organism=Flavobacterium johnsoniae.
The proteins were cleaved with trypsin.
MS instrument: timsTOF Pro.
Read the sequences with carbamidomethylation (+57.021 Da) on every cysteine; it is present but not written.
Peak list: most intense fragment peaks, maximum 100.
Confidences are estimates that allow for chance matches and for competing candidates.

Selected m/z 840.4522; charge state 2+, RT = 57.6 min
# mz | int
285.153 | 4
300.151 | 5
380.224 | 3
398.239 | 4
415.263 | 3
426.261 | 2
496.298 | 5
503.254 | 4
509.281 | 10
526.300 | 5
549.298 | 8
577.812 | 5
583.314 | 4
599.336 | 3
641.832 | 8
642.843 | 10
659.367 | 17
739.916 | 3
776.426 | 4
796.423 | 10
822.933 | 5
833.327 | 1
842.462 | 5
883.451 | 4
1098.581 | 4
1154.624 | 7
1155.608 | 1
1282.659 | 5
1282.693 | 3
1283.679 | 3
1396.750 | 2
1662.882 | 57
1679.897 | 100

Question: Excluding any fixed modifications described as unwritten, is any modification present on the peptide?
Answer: No, none to report.

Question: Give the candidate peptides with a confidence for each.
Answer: QGVIQGLTSHYAHLR
Certainty: 0.99
Competing matches: none

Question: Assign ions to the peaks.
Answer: b3 at 285.15, b4-H2O at 380.22, b4 at 398.24, y4 at 496.30, b5-NH3 at 509.28, b5 at 526.30, y9++ at 549.30, y10++ at 577.81, b6 at 583.31, y11++ at 641.83, y5 at 659.37, y14++ at 776.43, y6 at 796.42, y7 at 883.45, y10 at 1154.62, y11 at 1282.66, precursor at 1679.90

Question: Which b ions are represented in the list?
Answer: b3, b4, b5 and b6.